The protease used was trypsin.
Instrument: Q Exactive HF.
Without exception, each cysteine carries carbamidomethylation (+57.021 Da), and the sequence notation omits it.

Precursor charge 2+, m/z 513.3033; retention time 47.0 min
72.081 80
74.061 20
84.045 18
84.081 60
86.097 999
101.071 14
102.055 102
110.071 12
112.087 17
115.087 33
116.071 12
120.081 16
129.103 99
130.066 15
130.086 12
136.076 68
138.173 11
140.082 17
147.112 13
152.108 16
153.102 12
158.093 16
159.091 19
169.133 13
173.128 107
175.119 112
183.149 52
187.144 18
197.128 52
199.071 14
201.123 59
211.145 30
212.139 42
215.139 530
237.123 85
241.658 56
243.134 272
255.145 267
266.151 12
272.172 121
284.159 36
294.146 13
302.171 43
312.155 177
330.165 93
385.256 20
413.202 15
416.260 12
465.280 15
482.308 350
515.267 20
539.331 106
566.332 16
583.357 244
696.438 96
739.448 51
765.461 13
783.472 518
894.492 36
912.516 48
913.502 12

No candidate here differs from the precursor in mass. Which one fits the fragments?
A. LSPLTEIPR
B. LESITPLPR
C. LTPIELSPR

B = LESITPLPR.

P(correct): 99%
Annotation: 74.06 -> imm T | 84.05 -> imm E-H2O | 86.10 -> imm L/I | 102.06 -> imm E | 112.09 -> imm R-NH3 | 158.09 -> y1-NH3 | 173.13 -> internal-SI-CO | 175.12 -> y1 | 183.15 -> internal-PL-CO | 201.12 -> internal-SI | 211.15 -> internal-PL | 215.14 -> a2 | 241.66 -> y4++ | 243.13 -> b2 | 255.15 -> y2-NH3 | 272.17 -> y2 | 302.17 -> a3 | 312.16 -> b3-H2O | 330.17 -> b3 | 385.26 -> y3 | 465.28 -> y4-NH3 | 482.31 -> y4 | 566.33 -> y5-NH3 | 583.36 -> y5 | 696.44 -> y6 | 765.46 -> y7-H2O | 783.47 -> y7 | 912.52 -> y8